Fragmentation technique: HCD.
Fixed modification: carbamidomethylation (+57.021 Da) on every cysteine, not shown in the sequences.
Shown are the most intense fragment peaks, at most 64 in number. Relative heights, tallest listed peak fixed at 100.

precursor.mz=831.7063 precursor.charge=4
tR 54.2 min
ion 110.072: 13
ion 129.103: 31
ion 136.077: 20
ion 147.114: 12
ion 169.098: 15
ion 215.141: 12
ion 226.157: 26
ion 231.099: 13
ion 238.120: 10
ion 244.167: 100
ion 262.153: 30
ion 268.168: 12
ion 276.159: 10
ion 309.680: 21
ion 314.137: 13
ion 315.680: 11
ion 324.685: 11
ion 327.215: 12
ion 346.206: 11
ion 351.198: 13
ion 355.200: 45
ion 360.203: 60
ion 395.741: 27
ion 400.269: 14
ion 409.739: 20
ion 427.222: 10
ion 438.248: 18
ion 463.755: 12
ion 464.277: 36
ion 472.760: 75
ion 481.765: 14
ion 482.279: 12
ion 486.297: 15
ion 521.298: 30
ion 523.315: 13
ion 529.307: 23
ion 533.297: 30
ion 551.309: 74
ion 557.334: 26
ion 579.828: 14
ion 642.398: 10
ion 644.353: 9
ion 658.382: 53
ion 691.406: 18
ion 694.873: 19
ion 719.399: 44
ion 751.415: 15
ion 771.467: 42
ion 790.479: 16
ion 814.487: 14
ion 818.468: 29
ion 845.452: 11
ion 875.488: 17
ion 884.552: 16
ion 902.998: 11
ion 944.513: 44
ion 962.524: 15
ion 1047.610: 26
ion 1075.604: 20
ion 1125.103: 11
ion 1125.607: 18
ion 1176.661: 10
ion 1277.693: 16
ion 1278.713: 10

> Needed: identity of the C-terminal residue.
K, lysine.

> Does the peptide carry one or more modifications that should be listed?
No modification to report.

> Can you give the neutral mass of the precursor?
Result 3322.796 Da; calc: (m/z − 1.00728) × 4.

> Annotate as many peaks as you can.
147.114: y1, 244.167: y2, 486.297: y4, 557.334: y5, 658.382: y6, 771.467: y7, 884.552: y8, 1047.610: y9, 902.998: y16++, 1125.103: y20++, 327.215: b3, 464.277: b4, 551.309: b5, 276.159: b5++, 324.685: b6++, 719.399: b7, 360.203: b7++, 818.468: b8, 409.739: b8++, 875.488: b9, 438.248: b9++, 962.524: b10, 481.765: b10++, 1075.604: b11, 1176.661: b12, 129.103: y1-H2O, 226.157: y2-H2O, 355.200: y3-H2O, 533.297: b5-H2O, 315.680: b6-H2O++, 351.198: b7-H2O++, 944.513: b10-H2O, 472.760: b10-H2O++, 529.307: b11-H2O++, 579.828: b12-H2O++, 644.353: b13-H2O++, 694.873: b14-H2O++, 751.415: b15-H2O++, 523.315: a5, 691.406: a7, 790.479: a8, 169.098: int(PA), 215.141: int(IT), 231.099: int(TE), 268.168: int(PAV), 110.072: imm H, 136.077: imm Y, 1125.607: y20++ iso1

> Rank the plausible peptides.
#1 RLGHSPAVGSITETLVQGDKTEYLLTALEPK: 0.99

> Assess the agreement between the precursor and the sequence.
Since the calculated m/z is 831.7016, the error works out to +5.7 ppm.